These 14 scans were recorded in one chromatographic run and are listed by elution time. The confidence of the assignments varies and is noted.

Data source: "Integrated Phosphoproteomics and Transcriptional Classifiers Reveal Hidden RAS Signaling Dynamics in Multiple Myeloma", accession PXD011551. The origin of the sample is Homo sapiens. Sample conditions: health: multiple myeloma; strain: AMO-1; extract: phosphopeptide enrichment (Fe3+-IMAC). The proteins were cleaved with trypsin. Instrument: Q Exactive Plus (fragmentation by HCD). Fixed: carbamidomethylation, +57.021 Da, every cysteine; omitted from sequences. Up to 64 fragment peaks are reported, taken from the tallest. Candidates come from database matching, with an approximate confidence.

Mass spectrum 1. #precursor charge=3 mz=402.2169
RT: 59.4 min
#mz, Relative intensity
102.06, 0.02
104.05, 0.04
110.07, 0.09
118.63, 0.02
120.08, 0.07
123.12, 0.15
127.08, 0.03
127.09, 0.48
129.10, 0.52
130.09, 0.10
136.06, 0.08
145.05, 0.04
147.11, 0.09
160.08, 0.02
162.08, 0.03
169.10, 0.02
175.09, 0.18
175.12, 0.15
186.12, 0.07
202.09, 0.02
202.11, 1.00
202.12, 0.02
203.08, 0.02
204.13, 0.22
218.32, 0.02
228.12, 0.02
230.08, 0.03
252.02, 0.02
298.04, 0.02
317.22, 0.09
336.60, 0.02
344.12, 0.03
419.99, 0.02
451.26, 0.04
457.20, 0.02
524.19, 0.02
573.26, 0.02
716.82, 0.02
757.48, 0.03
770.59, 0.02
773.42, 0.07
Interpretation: AMTKDNNLLGK
ID confidence: 0.98
Error: +0.6 ppm; Intensity explained: 37%; Order taken from the database: A1-M2, D5-L8
Annotated peaks:
- y1, 147.11
- y2, 204.13
- y3, 317.22
- y7, 773.42
- y8^2+, 451.26
- b2, 203.08
- y1-H2O, 129.10
- y1-NH3, 130.09
- y2-H2O, 186.12
- a2, 175.09
- int(DNN), 344.12
- int(DNNL), 457.20
- immonium M, 104.05

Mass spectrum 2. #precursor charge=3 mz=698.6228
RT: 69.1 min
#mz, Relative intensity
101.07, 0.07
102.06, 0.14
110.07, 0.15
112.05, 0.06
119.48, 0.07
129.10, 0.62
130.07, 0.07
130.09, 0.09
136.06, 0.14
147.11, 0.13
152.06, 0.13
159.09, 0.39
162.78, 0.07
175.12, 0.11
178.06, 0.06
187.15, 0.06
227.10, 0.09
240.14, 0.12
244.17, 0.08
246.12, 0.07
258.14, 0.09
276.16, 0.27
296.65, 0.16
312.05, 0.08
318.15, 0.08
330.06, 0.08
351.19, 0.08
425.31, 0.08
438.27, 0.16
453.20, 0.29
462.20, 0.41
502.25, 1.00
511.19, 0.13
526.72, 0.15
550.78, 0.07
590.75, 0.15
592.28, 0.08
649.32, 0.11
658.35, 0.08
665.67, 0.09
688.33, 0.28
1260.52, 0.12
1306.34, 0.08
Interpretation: RGHTAS(ph)ESDEQQWPEEK
ID confidence: 0.60
Alternative assignments: RGHT(ph)ASESDEQQWPEEK 0.30; RGHTASES(ph)DEQQWPEEK 0.05
The site of the modification is ambiguous.
Taxon: Homo sapiens
Annotated peaks, taking the likeliest candidate:
- y1, 147.11
- y2, 276.16
- y4, 502.25
- y5, 688.33
- b3, 351.19
- b9^2+, 511.19
- y1-H2O, 129.10
- y1-NH3, 130.09
- y2-H2O, 258.14
- b6-H3PO4^2+, 296.65
- b9-H3PO4^2+, 462.20
- b10-H3PO4^2+, 526.72
- b11-H3PO4^2+, 590.75
- int(PE), 227.10
- immonium Q, 101.07
- immonium E, 102.06
- immonium H, 110.07
- immonium W, 159.09

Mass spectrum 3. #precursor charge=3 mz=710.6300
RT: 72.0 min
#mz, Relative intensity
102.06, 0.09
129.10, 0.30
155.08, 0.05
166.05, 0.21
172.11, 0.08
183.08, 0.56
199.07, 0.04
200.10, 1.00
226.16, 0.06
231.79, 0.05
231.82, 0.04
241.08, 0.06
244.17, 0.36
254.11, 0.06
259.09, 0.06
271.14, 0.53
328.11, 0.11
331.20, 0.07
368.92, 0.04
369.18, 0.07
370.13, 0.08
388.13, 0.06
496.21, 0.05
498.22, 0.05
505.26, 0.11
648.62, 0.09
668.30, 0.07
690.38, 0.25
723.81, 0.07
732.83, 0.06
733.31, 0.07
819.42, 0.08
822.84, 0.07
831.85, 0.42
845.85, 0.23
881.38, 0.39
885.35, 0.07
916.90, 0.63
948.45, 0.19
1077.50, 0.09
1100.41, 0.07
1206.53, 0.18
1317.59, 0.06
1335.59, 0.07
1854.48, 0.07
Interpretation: AQAVS(ph)EEEEEEEGKSSSPK
ID confidence: 0.99
Error: -0.2 ppm; Intensity explained: 77%; Taxon: Homo sapiens; Order taken from the database: A1-Q2, V4-E7, G13-K14, P18-K19
Annotated peaks:
- y2, 244.17
- y3, 331.20
- y5, 505.26
- y7, 690.38
- y8, 819.42
- y9, 948.45
- y10, 1077.50
- y12, 1335.59
- y12^2+, 668.30
- b2, 200.10
- b3, 271.14
- y1-H2O, 129.10
- y2-H2O, 226.16
- y12-H2O, 1317.59
- y13-H2O^2+, 723.81
- y15-H3PO4^2+, 831.85
- y16-H3PO4^2+, 881.38
- y17-H3PO4^2+, 916.90
- b2-NH3, 183.08
- b3-NH3, 254.11
- a2, 172.11
- int(EE-H2O), 241.08
- int(EE), 259.09
- int(EEE), 388.13
- immonium E, 102.06

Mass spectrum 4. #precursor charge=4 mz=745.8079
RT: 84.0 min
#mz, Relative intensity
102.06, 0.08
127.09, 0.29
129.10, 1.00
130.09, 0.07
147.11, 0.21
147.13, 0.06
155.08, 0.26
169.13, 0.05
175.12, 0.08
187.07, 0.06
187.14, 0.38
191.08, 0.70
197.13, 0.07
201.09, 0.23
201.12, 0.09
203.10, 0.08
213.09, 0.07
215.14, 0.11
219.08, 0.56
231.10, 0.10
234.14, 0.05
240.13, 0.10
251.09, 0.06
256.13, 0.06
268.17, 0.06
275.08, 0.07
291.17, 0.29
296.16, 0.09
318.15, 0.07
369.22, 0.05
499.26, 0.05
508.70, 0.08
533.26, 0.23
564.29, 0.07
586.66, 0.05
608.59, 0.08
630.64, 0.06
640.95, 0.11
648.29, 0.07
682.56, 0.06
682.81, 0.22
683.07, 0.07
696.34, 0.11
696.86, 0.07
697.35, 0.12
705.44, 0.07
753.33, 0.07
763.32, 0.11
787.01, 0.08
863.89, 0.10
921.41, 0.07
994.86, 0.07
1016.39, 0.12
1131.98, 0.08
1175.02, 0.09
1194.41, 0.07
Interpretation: M(ox)ATLTSGGEKPNKDLESCS(ph)DDDNQGSK
ID confidence: 0.40
Alternative assignments: M(ox)ATLTSGGEKPNKDLES(ph)CSDDDNQGSK 0.30; M(ox)ATLTS(ph)GGEKPNKDLESCSDDDNQGSK 0.05; M(ox)AT(ph)LTSGGEKPNKDLESCSDDDNQGSK 0.05; anything else 0.20
The site of the modification is ambiguous.
Taxon: Homo sapiens
Annotated peaks, taking the likeliest candidate:
- y1, 147.11
- y2, 234.14
- y3, 291.17
- y5, 533.26
- y6, 648.29
- y7, 763.32
- y17^2+, 994.86
- b2, 219.08
- y1-H2O, 129.10
- y1-NH3, 130.09
- y11-H3PO4, 1194.41
- y22-H3PO4^2+, 1175.02
- b2-CH4SO, 155.08
- b3-CH4SO, 256.13
- a2, 191.08
- int(PNKDLE), 697.35
- immonium E, 102.06

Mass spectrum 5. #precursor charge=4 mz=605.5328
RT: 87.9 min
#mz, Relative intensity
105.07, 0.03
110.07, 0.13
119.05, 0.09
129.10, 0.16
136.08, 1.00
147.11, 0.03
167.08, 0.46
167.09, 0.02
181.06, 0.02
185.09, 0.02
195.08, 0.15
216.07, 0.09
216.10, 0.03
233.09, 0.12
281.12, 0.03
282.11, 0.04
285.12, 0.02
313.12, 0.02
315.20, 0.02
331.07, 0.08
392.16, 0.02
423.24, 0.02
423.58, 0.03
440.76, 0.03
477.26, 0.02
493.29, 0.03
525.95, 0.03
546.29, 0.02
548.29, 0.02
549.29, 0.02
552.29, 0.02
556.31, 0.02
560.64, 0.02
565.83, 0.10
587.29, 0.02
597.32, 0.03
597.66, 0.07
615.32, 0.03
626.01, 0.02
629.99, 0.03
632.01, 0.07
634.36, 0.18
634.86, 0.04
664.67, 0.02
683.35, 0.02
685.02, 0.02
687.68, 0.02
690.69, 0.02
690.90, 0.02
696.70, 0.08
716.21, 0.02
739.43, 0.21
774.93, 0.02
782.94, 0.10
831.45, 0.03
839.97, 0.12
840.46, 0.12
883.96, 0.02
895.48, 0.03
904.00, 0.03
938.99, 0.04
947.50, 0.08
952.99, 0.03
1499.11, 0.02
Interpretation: YS(ph)PSQNSPIHHIPSRRS(ph)PAK
ID confidence: 0.75
Alternative assignments: YS(ph)PSQNSPIHHIPS(ph)RRSPAK 0.20
The site of the modification is ambiguous.
Taxon: Homo sapiens
Annotated peaks, taking the likeliest candidate:
- y1, 147.11
- y3, 315.20
- y9^2+, 546.29
- y11^2+, 683.35
- y13^3+, 525.95
- y16^2+, 952.99
- y17^3+, 664.67
- b2, 331.07
- y1-H2O, 129.10
- y8-H3PO4^2+, 440.76
- y10-H3PO4^2+, 565.83
- y11-H3PO4^2+, 634.36
- y12-H3PO4^2+, 690.90
- y13-H3PO4^2+, 739.43
- y14-H3PO4^2+, 782.94
- y15-H3PO4^2+, 839.97
- y16-H3PO4^2+, 904.00
- y17-H3PO4^2+, 947.50
- b2-H3PO4, 233.09
- int(PS-H2O), 167.08
- int(PS), 185.09
- int(SQ), 216.10
- immonium H, 110.07
- immonium Y, 136.08

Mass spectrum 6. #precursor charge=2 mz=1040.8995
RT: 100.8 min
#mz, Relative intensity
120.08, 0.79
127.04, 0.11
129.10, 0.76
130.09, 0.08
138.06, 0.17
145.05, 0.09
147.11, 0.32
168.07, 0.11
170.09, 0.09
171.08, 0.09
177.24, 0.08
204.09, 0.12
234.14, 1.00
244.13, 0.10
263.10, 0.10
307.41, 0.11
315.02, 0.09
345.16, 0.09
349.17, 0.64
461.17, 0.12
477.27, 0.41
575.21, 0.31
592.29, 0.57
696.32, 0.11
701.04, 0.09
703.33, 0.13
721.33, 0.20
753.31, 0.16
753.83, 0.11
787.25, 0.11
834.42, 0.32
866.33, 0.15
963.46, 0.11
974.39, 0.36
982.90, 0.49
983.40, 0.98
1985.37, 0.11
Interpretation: QSFDDNDS(ph)EELEDKDSK
ID confidence: 0.99
Error: +2.4 ppm; Intensity explained: 64%; Taxon: Homo sapiens; Order taken from the database: Q1-E9
Annotated peaks:
- y1, 147.11
- y2, 234.14
- y3, 349.17
- y4, 477.27
- y5, 592.29
- y6, 721.33
- y7, 834.42
- y8, 963.46
- y1-H2O, 129.10
- y1-NH3, 130.09
- y6-H2O, 703.33
- y13-H3PO4^2+, 753.31
- b3-H2O, 345.16
- b4-NH3, 461.17
- b5-H2O, 575.21
- int(DK), 244.13
- int(FD), 263.10
- immonium F, 120.08

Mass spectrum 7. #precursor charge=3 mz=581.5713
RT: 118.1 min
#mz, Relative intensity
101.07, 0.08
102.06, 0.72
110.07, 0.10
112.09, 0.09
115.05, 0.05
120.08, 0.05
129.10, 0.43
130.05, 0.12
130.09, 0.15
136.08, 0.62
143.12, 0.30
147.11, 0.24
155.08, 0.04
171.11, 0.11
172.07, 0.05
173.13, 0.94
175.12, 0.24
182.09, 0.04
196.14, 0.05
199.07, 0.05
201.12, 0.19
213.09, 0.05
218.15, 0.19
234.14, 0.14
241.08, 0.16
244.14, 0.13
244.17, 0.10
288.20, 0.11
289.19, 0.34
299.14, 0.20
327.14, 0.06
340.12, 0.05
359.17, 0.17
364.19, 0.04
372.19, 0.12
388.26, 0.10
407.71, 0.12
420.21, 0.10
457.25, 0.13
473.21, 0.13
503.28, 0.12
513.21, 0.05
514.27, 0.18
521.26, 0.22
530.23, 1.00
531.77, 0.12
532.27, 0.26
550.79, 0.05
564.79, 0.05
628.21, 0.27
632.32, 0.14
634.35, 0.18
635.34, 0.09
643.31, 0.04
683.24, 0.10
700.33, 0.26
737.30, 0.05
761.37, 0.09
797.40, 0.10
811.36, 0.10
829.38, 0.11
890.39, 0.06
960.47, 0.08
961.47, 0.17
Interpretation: QALDS(ph)EEEEEDVAAK
ID confidence: 0.99
Error: -0.6 ppm; Intensity explained: 26%; Taxon: Homo sapiens; Order taken from the database: Q1-E8
Annotated peaks:
- y1, 147.11
- y2, 218.15
- y3, 289.19
- y4, 388.26
- y5, 503.28
- y6, 632.32
- y7, 761.37
- y1-H2O, 129.10
- y1-NH3, 130.09
- y2-NH3, 201.12
- b2-H2O, 182.09
- a1, 101.07
- immonium E, 102.06

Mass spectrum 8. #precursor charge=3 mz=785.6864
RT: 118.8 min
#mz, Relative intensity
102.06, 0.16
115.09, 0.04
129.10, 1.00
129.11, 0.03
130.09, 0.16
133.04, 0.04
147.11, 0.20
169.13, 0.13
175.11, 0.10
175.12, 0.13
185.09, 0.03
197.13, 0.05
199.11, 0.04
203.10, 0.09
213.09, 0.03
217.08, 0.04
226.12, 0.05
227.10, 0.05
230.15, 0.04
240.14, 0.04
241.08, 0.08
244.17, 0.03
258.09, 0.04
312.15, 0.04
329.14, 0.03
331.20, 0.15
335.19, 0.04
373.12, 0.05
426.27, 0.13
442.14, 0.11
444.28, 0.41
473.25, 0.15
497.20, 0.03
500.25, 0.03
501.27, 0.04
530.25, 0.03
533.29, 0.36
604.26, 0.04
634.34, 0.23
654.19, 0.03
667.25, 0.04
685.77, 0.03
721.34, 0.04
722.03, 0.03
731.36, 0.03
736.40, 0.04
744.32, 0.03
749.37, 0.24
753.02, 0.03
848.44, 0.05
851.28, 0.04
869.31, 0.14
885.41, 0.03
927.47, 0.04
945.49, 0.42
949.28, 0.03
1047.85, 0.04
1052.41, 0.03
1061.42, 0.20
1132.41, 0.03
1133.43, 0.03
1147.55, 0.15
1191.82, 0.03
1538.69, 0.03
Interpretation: TTKIPCDS(ph)PQSDPVDTPTSTK
ID confidence: 0.98
Error: +1.1 ppm; Intensity explained: 74%; Taxon: Homo sapiens; Order taken from the database: P5-Q10, S11-D12, P17-T18, S19-T20
Annotated peaks:
- y1, 147.11
- y3, 335.19
- y5, 533.29
- y6, 634.34
- y7, 749.37
- y8, 848.44
- y9, 945.49
- y9^2+, 473.25
- y11, 1147.55
- b2, 203.10
- b3, 331.20
- b4, 444.28
- y1-H2O, 129.10
- y1-NH3, 130.09
- y2-H2O, 230.15
- y7-H2O, 731.36
- y9-H2O, 927.47
- y14-H3PO4^2+, 721.34
- b2-H2O, 185.09
- b4-H2O, 426.27
- b8-H3PO4, 885.41
- a2, 175.11
- precursor-H3PO4^3+, 753.02
- int(PV-CO), 169.13
- int(PV), 197.13
- int(TP), 199.11
- int(DP), 213.09
- int(DT), 217.08
- int(PQ), 226.12
- int(PC), 258.09
- int(DPV), 312.15
- int(PCD), 373.12
- immonium C(cam), 133.04

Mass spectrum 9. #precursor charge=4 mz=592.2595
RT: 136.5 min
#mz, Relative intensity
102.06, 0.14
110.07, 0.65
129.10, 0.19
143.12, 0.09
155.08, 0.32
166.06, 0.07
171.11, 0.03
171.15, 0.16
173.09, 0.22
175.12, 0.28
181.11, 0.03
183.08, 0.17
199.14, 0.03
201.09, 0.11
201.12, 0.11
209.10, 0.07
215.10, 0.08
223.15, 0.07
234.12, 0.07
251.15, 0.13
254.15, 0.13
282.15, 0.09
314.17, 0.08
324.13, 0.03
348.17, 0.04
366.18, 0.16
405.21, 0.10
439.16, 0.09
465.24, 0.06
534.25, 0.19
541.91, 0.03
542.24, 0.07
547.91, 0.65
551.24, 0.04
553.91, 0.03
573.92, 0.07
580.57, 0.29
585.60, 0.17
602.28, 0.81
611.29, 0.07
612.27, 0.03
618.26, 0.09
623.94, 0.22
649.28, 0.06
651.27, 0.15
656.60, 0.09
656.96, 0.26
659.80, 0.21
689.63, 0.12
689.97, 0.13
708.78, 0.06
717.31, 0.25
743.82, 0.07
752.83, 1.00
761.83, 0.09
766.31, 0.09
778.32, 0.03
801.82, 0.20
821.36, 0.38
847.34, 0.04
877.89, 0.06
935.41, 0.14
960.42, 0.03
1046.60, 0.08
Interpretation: EAVVDLHADDSRIS(ph)EDETER
ID confidence: 0.90
Alternative assignments: EAVVDLHADDS(ph)RISEDETER 0.10
The site of the modification is ambiguous.
Error: +0.8 ppm; Intensity explained: 72%; Taxon: Homo sapiens; Order taken from the database: E1-A2, S11-S14, T18-E19
Annotated peaks, taking the likeliest candidate:
- y1, 175.12
- y3, 405.21
- y4, 534.25
- y5, 649.28
- y6, 778.32
- y10^2+, 651.27
- y11^2+, 708.78
- y12^2+, 766.31
- y13^2+, 801.82
- y14^3+, 580.57
- y15^3+, 618.26
- y16^3+, 656.60
- y17^3+, 689.63
- y18^4+, 542.24
- b2, 201.09
- y7-H3PO4, 847.34
- y8-H3PO4, 960.42
- y10-H3PO4^2+, 602.28
- y11-H3PO4^2+, 659.80
- y12-H3PO4^2+, 717.31
- y13-H3PO4^2+, 752.83
- y14-H3PO4^2+, 821.36
- y15-H3PO4^2+, 877.89
- y16-H3PO4^2+, 935.41
- b2-H2O, 183.08
- b3-H2O, 282.15
- a1, 102.06
- a2, 173.09
- int(AV-CO), 143.12
- int(AV), 171.11
- int(VV-CO), 171.15
- int(HA-CO), 181.11
- int(VV), 199.14
- int(HA), 209.10
- int(VD), 215.10
- int(LH-CO), 223.15
- int(LH), 251.15
- int(VVD), 314.17
- int(HAD), 324.13
- int(DLH), 366.18
- int(HADD), 439.16
- int(VDLH), 465.24
- immonium H, 110.07

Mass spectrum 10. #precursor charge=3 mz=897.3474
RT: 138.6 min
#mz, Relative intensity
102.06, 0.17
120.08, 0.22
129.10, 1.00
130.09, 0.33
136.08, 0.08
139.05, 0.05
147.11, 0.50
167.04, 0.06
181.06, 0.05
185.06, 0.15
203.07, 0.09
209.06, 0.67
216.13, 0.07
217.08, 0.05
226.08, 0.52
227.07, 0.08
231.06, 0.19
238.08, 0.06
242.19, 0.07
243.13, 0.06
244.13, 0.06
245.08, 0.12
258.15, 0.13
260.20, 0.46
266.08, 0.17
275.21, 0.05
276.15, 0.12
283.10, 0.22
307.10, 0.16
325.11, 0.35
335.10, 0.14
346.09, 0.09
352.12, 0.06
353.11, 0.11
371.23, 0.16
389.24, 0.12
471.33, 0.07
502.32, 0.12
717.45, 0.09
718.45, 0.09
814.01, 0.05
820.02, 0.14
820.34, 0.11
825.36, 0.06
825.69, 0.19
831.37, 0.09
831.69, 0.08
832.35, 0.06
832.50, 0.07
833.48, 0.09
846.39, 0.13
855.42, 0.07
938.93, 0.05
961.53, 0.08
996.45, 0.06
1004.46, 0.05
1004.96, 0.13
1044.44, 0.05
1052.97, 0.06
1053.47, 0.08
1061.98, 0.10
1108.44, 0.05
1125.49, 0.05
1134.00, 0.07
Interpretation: KDLGSTEDGDGT(ph)DDFLT(ph)DKEDEK
ID confidence: 0.20
Alternative assignments: KDLGS(ph)TEDGDGTDDFLT(ph)DKEDEK 0.20; KDLGST(ph)EDGDGTDDFLT(ph)DKEDEK 0.10; anything else 0.50
The site of the modification is ambiguous.
Annotated peaks, taking the likeliest candidate:
- y1, 147.11
- y2, 276.15
- b2, 244.13
- b8, 846.39
- y1-H2O, 129.10
- y1-NH3, 130.09
- y2-H2O, 258.15
- a2, 216.13
- immonium E, 102.06
- immonium F, 120.08

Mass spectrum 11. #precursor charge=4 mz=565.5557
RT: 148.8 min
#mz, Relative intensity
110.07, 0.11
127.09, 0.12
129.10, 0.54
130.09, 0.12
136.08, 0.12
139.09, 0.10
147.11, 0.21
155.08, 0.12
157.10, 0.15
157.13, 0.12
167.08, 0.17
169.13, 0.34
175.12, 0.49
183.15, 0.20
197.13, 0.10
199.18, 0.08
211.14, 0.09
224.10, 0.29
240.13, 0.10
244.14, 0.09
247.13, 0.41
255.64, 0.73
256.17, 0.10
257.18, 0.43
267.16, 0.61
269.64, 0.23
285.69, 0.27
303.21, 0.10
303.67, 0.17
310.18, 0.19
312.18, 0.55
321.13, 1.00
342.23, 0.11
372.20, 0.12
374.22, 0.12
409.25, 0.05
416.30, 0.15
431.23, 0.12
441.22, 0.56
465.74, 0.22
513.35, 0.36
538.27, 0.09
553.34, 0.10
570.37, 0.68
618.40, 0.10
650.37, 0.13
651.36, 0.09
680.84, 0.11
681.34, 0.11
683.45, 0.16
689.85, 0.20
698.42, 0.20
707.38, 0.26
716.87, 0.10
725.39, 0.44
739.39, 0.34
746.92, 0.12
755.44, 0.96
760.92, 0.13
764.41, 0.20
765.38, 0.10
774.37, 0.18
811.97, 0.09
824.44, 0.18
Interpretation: IINEPTAAAIAYGLDKREGEK
ID confidence: 0.30
Alternative assignments: anything else 0.70
Annotated peaks:
- y1, 147.11
- y13^2+, 725.39
- y14^2+, 760.92
- b7, 739.39
- y1-H2O, 129.10
- y1-NH3, 130.09
- y13-NH3^2+, 716.87
- a2, 199.18
- immonium Y, 136.08

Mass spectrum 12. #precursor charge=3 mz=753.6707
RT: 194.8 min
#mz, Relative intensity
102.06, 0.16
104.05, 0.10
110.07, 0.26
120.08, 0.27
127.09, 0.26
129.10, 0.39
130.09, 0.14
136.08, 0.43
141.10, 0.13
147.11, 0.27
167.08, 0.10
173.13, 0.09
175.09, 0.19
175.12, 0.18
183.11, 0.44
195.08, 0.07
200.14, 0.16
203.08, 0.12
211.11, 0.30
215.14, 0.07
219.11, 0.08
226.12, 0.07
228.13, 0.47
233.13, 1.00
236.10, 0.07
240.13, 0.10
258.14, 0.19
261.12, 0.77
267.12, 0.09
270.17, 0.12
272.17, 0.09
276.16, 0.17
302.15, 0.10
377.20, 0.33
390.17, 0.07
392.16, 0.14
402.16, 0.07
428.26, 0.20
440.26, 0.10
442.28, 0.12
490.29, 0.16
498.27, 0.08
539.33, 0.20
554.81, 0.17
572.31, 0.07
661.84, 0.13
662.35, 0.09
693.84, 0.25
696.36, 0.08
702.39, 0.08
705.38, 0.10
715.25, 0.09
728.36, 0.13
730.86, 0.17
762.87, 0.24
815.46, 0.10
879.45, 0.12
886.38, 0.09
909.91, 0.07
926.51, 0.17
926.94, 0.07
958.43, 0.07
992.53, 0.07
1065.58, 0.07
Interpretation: INPYMSS(ph)PCHIEM(ox)ILTEK
ID confidence: 0.95
Error: +3.5 ppm; Intensity explained: 40%; Taxon: Homo sapiens; Order taken from the database: I1-N2, P3-Y4, M5-S7, P8-H10, E12-I14
Annotated peaks:
- y1, 147.11
- y2, 276.16
- y3, 377.20
- y4, 490.29
- y7, 879.45
- y8, 992.53
- y11^2+, 693.84
- y14^2+, 886.38
- b2, 228.13
- y1-H2O, 129.10
- y1-NH3, 130.09
- y2-H2O, 258.14
- y7-CH4SO, 815.46
- y11-CH4SO^2+, 661.84
- y12-H3PO4^2+, 728.36
- b2-NH3, 211.11
- a2, 200.14
- int(PYM), 392.16
- immonium E, 102.06
- immonium M, 104.05
- immonium H, 110.07
- immonium Y, 136.08

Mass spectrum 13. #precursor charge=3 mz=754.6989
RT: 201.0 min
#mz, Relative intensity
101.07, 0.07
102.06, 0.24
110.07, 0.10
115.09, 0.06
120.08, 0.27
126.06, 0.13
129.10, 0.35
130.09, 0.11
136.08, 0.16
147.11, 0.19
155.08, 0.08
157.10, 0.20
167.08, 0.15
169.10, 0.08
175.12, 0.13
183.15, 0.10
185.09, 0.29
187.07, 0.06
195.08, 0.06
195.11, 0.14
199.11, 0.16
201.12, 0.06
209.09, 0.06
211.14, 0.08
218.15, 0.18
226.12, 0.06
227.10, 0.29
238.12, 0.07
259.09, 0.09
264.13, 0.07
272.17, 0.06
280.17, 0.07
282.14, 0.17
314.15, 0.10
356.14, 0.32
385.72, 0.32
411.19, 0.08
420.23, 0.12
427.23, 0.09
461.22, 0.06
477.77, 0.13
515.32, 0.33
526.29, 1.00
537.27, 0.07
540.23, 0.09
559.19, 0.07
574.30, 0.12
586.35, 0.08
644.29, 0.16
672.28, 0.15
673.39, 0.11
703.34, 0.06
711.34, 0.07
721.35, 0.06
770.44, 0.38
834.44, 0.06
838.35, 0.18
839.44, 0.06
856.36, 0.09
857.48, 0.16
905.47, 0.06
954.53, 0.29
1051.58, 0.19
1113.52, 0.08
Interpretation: IPS(ph)FFPSPEEPPSPSAPSIAK
ID confidence: 0.95
Error: +4.0 ppm; Intensity explained: 84%; Taxon: Homo sapiens; Order taken from the database: I1-P2, S3-F5, P6-S7, P8-E10, P17-I19
Annotated peaks:
- y1, 147.11
- y2, 218.15
- y5, 515.32
- y6, 586.35
- y7, 673.39
- y8, 770.44
- y8^2+, 385.72
- y9, 857.48
- y10, 954.53
- y10^2+, 477.77
- y11, 1051.58
- y11^2+, 526.29
- b2, 211.14
- b5, 672.28
- b7, 856.36
- y1-H2O, 129.10
- y1-NH3, 130.09
- y2-NH3, 201.12
- y9-H2O^2+, 420.23
- b3-H3PO4, 280.17
- b4-H3PO4, 427.23
- b5-H3PO4, 574.30
- b7-H2O, 838.35
- b10-H3PO4, 1113.52
- a2, 183.15
- a5, 644.29
- int(PS-CO), 157.10
- int(PS-H2O), 167.08
- int(AP), 169.10
- int(PS), 185.09
- int(PP), 195.11
- int(PE-CO), 199.11
- int(PE-H2O), 209.09
- int(PE), 227.10
- int(EE), 259.09
- int(PSP-H2O), 264.13
- int(PSP), 282.14
- int(PEE), 356.14
- int(PSPE), 411.19
- int(PPSPSA), 537.27
- int(PSPEE), 540.23
- int(PS(ph)FF), 559.19
- immonium E, 102.06
- immonium F, 120.08

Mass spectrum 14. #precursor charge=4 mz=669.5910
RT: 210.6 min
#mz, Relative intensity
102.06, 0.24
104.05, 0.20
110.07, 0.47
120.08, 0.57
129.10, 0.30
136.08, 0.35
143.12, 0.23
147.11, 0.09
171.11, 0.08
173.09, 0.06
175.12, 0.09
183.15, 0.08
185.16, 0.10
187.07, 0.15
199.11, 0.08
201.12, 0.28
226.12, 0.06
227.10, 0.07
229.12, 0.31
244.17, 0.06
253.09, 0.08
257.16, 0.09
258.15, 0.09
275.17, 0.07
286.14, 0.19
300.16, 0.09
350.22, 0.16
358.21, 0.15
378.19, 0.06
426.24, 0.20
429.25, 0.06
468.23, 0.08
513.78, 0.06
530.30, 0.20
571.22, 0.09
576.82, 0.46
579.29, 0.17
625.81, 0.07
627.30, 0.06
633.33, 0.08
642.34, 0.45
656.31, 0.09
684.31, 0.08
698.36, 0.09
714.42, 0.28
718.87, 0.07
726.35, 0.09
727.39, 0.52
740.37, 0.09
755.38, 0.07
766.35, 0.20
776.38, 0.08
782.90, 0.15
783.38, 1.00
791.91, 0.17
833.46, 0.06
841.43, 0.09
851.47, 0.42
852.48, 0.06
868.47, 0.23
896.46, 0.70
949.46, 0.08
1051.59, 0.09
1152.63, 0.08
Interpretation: VIHDNFGIVEGLMTTVHAITAT(ph)QK
ID confidence: 0.90
Alternative assignments: VIHDNFGIVEGLMTTVHAIT(ph)ATQK 0.10
The site of the modification is ambiguous.
Error: +5.9 ppm; Intensity explained: 83%; Taxon: Homo sapiens; Order taken from the database: V1-H3, D4-N5, V9-E10, G11-M13, T14-V16, H17-T22
Annotated peaks, taking the likeliest candidate:
- y1, 147.11
- y2, 275.17
- y8, 949.46
- y11^2+, 625.81
- y14^2+, 776.38
- b3, 350.22
- b5, 579.29
- b6, 726.35
- b7, 783.38
- b8, 896.46
- y1-H2O, 129.10
- y2-H2O, 257.16
- y2-NH3, 258.15
- y3-H3PO4, 358.21
- y4-H3PO4, 429.25
- y5-H3PO4, 530.30
- y7-H3PO4, 714.42
- y8-H3PO4, 851.47
- y8-H3PO4^2+, 426.24
- y10-H3PO4, 1051.59
- y11-H3PO4, 1152.63
- y11-H3PO4^2+, 576.82
- y12-H3PO4^2+, 642.34
- y14-H3PO4^2+, 727.39
- y15-H3PO4^2+, 791.91
- b7-NH3, 766.35
- b14-NH3^2+, 755.38
- a2, 185.16
- a6, 698.36
- a8, 868.47
- int(GI-CO), 143.12
- int(GI), 171.11
- int(TA), 173.09
- int(EG), 187.07
- int(TV), 201.12
- int(VE), 229.12
- int(HD), 253.09
- int(VEG), 286.14
- int(EGL), 300.16
- immonium E, 102.06
- immonium M, 104.05
- immonium H, 110.07
- immonium F, 120.08